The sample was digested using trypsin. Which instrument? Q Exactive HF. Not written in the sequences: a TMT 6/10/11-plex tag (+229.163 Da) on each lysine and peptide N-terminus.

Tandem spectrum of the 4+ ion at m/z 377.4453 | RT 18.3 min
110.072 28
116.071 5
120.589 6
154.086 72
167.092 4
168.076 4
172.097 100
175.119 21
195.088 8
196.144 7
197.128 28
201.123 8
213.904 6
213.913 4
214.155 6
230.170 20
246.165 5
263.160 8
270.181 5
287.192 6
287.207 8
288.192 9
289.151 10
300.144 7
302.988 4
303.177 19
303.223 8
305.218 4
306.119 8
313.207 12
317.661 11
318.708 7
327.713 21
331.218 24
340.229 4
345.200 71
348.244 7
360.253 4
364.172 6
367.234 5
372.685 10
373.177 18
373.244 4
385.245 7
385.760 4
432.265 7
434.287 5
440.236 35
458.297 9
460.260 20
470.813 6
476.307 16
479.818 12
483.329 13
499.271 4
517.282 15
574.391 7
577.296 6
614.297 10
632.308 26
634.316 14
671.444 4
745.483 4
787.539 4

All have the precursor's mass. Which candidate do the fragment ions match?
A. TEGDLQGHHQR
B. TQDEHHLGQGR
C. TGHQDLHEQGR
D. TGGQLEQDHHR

Choice A (TEGDLQGHHQR). The number of matched b and y ions is 11 for A, 2 for B, 2 for C and 2 for D.

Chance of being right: 99%
Labelled peaks: y1 (175.119), y2 (303.177), y3 (440.236), y4 (577.296), y4++ (289.151), y5 (634.316), y5++ (317.661), b1 (331.218), b2 (460.260), b3 (517.282), b4 (632.308), y6-NH3++ (373.177), b3-H2O (499.271), b4-H2O (614.297), a1 (303.223), a2 (432.265), imm(H) (110.072), intact tag (230.170)